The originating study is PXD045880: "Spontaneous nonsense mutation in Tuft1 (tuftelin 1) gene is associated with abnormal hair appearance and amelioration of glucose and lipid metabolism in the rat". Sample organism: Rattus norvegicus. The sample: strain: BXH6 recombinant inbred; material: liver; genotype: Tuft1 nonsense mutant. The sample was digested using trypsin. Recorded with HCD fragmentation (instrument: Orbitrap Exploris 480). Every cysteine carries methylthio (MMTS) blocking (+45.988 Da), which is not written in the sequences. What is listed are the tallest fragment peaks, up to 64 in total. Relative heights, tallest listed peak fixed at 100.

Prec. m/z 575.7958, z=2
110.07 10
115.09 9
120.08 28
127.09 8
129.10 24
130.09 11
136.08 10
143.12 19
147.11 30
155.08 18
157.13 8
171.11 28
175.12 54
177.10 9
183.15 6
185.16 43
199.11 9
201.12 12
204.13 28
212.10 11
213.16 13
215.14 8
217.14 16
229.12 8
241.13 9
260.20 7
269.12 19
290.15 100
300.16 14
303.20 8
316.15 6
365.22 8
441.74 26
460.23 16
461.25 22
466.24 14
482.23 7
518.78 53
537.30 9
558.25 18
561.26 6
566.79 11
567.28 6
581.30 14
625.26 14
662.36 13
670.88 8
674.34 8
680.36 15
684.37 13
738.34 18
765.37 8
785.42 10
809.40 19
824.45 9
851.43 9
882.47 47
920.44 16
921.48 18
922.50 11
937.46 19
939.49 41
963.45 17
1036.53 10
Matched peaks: 147.11 y1+, 204.13 y2+, 303.20 y3+, 537.30 y5+, 684.37 y6+, 785.42 y7+, 882.47 y8+, 441.74 y8++, 939.49 y9+, 518.78 y10++, 212.10 b3+, 269.12 b4+, 129.10 y1-H2O+, 130.09 y1-NH3+, 921.48 y9-H2O+, 241.13 a4+, 566.79 p-H2O++, 567.28 p-NH3++, 120.08 imm F
Candidate: GGPGPTFSFVGK
Confidence: probable
Modifications: none
Chemical formula: C54H79N13O15
Precursor mass error: -4.2 ppm
Explained intensity: 36%
Cleavages seen: 9 of 11
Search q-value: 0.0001
Precursor neutral mass: 1149.577 Da
Order taken from the database: S8-F9